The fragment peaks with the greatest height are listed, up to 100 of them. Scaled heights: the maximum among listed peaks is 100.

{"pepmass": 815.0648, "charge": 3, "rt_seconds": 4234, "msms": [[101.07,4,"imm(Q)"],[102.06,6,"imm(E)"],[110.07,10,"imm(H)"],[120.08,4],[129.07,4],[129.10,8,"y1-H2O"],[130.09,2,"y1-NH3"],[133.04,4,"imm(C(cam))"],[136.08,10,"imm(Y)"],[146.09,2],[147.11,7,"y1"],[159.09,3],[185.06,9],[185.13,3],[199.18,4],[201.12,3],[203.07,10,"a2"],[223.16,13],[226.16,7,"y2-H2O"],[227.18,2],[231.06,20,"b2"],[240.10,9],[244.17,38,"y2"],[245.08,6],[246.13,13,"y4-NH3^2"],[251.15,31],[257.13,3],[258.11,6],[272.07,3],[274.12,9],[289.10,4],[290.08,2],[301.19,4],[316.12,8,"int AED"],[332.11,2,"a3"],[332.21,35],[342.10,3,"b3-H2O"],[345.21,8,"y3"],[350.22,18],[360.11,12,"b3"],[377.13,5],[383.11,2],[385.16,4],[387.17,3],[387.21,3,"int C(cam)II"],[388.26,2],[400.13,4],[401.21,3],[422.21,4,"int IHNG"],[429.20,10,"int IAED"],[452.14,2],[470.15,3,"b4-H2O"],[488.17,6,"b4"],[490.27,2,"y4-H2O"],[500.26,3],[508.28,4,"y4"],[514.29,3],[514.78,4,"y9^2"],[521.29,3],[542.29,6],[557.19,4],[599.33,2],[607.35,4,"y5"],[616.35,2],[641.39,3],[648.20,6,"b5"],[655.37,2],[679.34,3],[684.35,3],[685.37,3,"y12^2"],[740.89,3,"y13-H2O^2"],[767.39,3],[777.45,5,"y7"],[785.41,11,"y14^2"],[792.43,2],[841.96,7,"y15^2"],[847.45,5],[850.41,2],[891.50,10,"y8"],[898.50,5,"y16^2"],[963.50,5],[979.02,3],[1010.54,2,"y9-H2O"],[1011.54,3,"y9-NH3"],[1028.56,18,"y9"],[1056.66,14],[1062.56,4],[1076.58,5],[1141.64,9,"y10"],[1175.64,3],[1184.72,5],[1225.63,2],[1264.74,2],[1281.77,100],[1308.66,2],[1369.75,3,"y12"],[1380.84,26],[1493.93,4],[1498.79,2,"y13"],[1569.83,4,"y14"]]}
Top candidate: DDEQC(cam)IIAEDIIHNGIVYTPK - 0.99
Backbone bonds with an ion: 17 of 20 | From protein: Pregnancy zone protein-like isoform X1 (LOC113922136, A0A6J2D000) | Position in protein: 637-657 | Taxon: Zalophus californianus | Neutral mass: 2442.173 Da | Order not shown by the fragments: D10-I11, G15-I16

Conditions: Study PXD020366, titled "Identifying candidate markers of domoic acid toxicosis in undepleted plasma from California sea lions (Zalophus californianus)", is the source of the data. Origin (species): Zalophus californianus. Recorded for this sample: material: plasma, undepleted. Digestion enzyme: trypsin. Instrument: Orbitrap Fusion Lumos.